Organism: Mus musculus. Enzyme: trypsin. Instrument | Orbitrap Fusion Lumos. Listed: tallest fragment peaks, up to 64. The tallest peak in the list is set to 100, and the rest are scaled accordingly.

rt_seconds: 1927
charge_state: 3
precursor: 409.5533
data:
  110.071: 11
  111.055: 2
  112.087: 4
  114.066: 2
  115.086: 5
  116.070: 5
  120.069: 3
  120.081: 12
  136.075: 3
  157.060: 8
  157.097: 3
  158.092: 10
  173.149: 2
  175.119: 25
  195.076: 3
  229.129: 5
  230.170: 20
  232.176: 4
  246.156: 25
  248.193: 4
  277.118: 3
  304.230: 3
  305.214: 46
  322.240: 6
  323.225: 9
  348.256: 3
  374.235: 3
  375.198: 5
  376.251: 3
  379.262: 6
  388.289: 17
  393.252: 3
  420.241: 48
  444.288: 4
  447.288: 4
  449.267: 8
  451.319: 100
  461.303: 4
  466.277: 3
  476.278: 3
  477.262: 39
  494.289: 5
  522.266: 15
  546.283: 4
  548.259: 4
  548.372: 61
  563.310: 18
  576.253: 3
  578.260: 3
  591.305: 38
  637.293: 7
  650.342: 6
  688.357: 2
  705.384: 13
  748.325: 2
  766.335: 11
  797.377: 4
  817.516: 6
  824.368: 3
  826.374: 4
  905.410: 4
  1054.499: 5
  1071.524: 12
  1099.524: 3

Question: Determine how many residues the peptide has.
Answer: Residue count: 7.

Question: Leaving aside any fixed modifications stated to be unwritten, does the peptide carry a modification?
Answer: Modified: yes (a TMTpro tag on the N-terminus).

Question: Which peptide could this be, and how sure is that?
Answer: [TMTpro]-REDFEAR (firm, 99%)

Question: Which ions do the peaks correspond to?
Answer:
175.119: y1
246.156: y2
375.198: y3
522.266: y4
637.293: y5
766.335: y6
705.384: b3
158.092: y1-NH3
229.129: y2-NH3
748.325: y6-H2O
688.357: b3-NH3
112.087: imm(R-NH3)
120.081: imm(F)
305.214: whole tag